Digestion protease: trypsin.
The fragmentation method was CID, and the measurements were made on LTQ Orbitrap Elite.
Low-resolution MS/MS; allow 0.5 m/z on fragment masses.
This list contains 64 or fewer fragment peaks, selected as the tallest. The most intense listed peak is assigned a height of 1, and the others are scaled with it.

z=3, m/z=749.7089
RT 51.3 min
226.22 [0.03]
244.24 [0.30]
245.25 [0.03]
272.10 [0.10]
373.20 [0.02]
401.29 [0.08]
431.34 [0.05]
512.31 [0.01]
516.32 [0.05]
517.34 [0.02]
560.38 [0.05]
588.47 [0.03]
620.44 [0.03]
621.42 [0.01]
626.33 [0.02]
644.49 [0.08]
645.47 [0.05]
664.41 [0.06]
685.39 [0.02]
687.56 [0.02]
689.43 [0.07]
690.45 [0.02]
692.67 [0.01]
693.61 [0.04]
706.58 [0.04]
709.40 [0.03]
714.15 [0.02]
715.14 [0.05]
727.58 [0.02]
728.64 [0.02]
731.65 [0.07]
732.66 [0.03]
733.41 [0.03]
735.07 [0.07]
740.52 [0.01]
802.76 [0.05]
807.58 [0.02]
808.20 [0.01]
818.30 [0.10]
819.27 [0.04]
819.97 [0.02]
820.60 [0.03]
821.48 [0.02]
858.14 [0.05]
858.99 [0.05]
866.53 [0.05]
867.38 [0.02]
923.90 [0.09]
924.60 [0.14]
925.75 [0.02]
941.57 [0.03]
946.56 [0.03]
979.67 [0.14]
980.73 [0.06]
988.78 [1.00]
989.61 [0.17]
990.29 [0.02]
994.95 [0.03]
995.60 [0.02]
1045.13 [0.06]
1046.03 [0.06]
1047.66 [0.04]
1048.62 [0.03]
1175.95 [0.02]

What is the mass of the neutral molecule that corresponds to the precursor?
2246.105 Da, calculated as (m/z − 1.00728) × 3.

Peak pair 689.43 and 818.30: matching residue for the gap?
A residue mass of 129.04, that of glutamate (E), matches the observed gap of 128.87.

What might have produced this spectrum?
[Carbamidomethyl]-TLEDQVSELKTKEEEQQR (85%); other (15%)

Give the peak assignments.
| m/z | ion |
|---|---|
| 244.24 | a2 |
| 272.10 | b2 |
| 401.29 | b3 |
| 431.34 | y3 |
| 516.32 | b4 |
| 517.34 | b4 isotope |
| 560.38 | y4 |
| 588.47 | y9^2+ |
| 626.33 | b5-H2O |
| 644.49 | b5 |
| 689.43 | y5 |
| 690.45 | y5 isotope |
| 709.40 | y11^2+ |
| 818.30 | y6 |
| 819.27 | y6 isotope |
| 866.53 | y14^2+ |
| 923.90 | y15^2+ |
| 941.57 | b8-H2O |
| 946.56 | y7 |
| 979.67 | y16-H2O^2+ |
| 988.78 | y16^2+ |
| 1045.13 | y17^2+ |
| 1047.66 | y8 |
| 1048.62 | y8 isotope |

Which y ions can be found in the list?
y3, y4, y5, y6, y7, y8, y9, y11, y14, y15, y16 and y17.

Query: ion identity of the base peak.
Ion y16^2+ is the peak at m/z 988.78: the last 16 residues (EDQVSELKTKEEEQQR), charge 2+.